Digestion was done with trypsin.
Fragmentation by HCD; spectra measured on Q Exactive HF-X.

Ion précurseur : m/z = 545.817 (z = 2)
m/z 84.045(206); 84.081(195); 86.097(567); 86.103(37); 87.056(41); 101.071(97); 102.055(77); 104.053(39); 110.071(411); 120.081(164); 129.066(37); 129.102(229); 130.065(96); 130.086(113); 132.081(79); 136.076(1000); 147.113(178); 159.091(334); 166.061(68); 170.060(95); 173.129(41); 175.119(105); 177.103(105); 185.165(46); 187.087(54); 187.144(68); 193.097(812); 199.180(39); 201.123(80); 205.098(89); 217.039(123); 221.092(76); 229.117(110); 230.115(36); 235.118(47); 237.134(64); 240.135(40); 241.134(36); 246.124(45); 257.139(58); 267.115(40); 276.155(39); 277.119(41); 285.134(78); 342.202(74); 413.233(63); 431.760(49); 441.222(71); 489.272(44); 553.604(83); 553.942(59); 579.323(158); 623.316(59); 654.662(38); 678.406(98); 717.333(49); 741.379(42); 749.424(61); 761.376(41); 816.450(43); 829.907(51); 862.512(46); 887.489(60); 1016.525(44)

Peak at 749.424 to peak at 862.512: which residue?
The two peaks differ by 113.088; this matches leucine or isoleucine (L/I), residue mass 113.084.

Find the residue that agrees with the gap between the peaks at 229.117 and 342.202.
Taking the difference yields 113.085, in agreement with leucine or isoleucine (L/I), residue mass 113.084.

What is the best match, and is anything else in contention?
LDLAVFKER 99%

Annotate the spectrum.
immonium L/I 86.097, immonium E-H2O 84.045, immonium K-NH3 84.081, immonium F 120.081, y4 579.323, b2 229.117, y1 175.119, a2 201.123, immonium E 102.055, b3 342.202, y6 749.424, y7++ 431.760, y7 862.512, y8++ 489.272

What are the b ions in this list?
b2 and b3.

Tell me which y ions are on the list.
y1, y4, y6, y7 and y8.

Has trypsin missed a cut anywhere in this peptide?
Missed sites: 1, after K7.

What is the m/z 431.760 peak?
The ion y7++ gives the peak at m/z 431.760; it corresponds to the last 7 residues (LAVFKER), charge 2+.